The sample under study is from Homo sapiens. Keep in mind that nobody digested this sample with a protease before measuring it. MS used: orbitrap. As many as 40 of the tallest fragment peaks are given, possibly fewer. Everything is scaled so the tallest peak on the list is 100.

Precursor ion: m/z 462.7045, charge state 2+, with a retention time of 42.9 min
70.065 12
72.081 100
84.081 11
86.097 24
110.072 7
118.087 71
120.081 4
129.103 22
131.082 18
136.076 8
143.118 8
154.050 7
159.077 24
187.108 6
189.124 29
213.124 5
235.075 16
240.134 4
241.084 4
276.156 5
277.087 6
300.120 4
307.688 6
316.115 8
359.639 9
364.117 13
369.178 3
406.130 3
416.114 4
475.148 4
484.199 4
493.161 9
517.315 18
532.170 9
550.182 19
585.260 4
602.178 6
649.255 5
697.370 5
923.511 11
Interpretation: SM(+15.99)EEGVSAV
Match probability: 0.99
Calculated monoisotopic mass: 923.3906 Da
Precursor error: +4.1 ppm
Protein match: V-type proton ATPase 116 kDa subunit a 3 (TCIRG1, Q13488)
Location: 340-348
Protein's organism: Homo sapiens
Precursor neutral mass: 923.394 Da
Stretches of unproven order: S1-M2
What each peak is: 72.081 Imm-V, 118.087 y(1), 131.082 int(SA-CO), 159.077 int(SA), 187.108 int(VS), 189.124 y(2), 235.075 b(2), 276.156 y(3), 277.087 int(M(+15.99)E), 300.120 b(3)-CH4SO, 316.115 int(EEG), 364.117 b(3), 406.130 int(M(+15.99)EE), 475.148 b(4)-H2O, 493.161 b(4), 532.170 b(5)-H2O, 550.182 b(5), 649.255 b(6)